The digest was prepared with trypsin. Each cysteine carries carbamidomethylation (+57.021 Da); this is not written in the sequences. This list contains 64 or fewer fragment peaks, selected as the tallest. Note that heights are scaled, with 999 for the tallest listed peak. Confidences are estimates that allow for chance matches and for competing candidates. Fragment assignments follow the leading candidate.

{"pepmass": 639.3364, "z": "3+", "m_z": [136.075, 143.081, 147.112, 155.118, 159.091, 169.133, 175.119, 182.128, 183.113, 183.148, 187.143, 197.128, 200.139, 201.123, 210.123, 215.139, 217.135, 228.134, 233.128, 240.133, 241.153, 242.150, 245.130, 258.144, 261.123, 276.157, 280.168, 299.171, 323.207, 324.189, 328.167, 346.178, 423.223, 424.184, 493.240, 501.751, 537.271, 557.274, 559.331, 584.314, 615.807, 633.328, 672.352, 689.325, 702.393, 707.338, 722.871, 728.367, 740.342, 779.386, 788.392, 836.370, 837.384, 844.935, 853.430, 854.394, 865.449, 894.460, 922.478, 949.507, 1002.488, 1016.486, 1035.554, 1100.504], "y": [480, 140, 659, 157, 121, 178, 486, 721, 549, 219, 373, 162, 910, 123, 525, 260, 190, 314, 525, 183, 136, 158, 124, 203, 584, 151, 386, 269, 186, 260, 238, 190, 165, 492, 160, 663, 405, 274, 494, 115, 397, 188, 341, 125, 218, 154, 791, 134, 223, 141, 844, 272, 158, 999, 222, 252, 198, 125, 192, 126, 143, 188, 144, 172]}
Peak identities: 175.119 y_1, 559.331 y_4, 280.168 y_4^2, 1002.488 y_8, 501.751 y_8^2, 615.807 y_10^2, 672.352 y_11^2, 722.871 y_12^2, 788.392 y_13^2, 844.935 y_14^2, 894.460 y_15^2, 228.134 b_2, 728.367 y_6-NH3, 493.240 y_8-NH3^2, 1100.504 y_9-NH3, 779.386 y_13-H2O^2, 210.123 b_2-H2O, 323.207 b_3-H2O, 324.189 b_3-NH3, 200.139 a_2, 633.328 precursor-H2O^3, 187.143 internal TI-CO, 197.128 internal TI-H2O, 215.139 internal TI, 217.135 internal IM-CO, 245.130 internal IM, 328.167 internal IMT-H2O, 346.178 internal IMT
Putative peptide: QVIMTILDQEADVRER - 99%
Elemental formula: C80H138N24O28S; Share of listed intensity explained: 52%; Bond coverage: 9 of 15; Order taken from the database: L7-D8, Q9-D12, V13-E15